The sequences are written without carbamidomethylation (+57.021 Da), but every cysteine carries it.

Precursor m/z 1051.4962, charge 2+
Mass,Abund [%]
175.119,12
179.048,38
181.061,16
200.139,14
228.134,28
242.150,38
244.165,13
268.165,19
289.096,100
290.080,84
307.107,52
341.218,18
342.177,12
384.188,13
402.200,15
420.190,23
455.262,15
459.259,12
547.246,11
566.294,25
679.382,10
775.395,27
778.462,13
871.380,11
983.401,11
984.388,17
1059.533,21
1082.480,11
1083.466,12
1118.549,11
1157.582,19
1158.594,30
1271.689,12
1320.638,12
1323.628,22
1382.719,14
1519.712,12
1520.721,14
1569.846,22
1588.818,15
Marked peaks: y1 179.048; y2 307.107; y3 420.190; b4 402.200; y2-H2O 289.096; y2-NH3 290.080; y13-H2O 1519.712; y13-NH3 1520.721; b4-H2O 384.188; b5-H2O 547.246; b9-H2O 983.401; b9-NH3 984.388; b10-H2O 1082.480; b10-NH3 1083.466; int(LNL) 341.218; int(VQN) 342.177; int(VQNL) 455.262
Best match: VSNTYGTDYVQNLNLLQC (toss-up)
Neutral mass: 2100.978 Da
Probably mixed in: FTANVGIQIVGDDLTVTNPK [z=2] - y2 244.165; y4 459.259; y10 1059.533; y11 1158.594; y12 1271.689; y15 1569.846

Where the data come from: Derived from Mus musculus. The digestion used trypsin. Peptides were fragmented with HCD and the spectra were recorded on Q Exactive Plus.